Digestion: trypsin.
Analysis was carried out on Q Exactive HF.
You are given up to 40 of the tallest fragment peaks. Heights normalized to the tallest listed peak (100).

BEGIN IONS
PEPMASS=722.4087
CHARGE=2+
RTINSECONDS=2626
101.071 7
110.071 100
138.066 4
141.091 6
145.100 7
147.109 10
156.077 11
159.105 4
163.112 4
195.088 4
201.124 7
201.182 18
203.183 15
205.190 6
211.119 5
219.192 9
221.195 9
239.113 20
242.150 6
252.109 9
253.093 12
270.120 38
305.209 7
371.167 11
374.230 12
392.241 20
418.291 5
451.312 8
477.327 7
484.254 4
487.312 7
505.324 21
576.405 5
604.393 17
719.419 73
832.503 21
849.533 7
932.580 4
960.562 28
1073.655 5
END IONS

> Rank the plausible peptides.
[iTRAQ8plex]-SLVDLQLTHN
Confidence: 99%
Other candidates: n/a

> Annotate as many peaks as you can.
101.07 immonium Q
110.07 immonium H
211.12 int(TH-28)
239.11 int(TH)
242.15 int(LQ)
252.11 y2-18
253.09 y2-17
270.12 y2
305.21 tag ion
371.17 y3
392.24 b1
477.33 a2
484.25 y4
487.31 b2-18
505.32 b2
576.41 a3
604.39 b3
719.42 b4
832.50 b5
960.56 b6
1073.66 b7

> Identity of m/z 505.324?
At m/z 505.324: b2, corresponding to the first 2 residues (SL), charge 1+.

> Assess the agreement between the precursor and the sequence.
Computed m/z 722.4091, giving -0.5 ppm error.

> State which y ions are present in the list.
y2, y3 and y4.